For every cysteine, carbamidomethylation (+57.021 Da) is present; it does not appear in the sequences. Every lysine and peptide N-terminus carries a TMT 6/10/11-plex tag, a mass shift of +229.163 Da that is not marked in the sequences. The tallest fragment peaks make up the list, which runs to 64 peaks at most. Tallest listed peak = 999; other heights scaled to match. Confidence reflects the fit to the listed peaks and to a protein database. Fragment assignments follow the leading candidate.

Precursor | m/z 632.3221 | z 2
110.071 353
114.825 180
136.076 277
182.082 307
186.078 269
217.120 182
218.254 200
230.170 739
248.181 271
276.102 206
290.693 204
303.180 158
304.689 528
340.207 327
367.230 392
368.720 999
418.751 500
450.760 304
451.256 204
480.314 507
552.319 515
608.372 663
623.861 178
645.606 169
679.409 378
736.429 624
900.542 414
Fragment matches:
y1 +Y	182.082
b1 +H	367.230
b2 +L	480.314
b3 +Q	608.372
b4 +A	679.409
b4²⁺	340.207
b5 +G	736.429
b5²⁺	368.720
internal M[Oxidation]Q	276.102
imm(H)	110.071
imm(Y)	136.076
cleaved tag	230.170
Potential peptides: {"HLQAGM[Oxidation]QAY": "firm, 99%"}
Theoretical neutral mass: 1262.6280 Da; Intensity explained: 57%; Bonds covered: 6 of 8; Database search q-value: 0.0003; Protein: Coagulation factor V (F5, P12259); Organism: Homo sapiens

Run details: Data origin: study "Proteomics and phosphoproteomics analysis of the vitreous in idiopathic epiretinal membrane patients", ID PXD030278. Sample from Homo sapiens. The sample: material: vitreous humor. The proteins had been digested by trypsin. The instrument in this experiment was Orbitrap Exploris 480; ions were fragmented by HCD.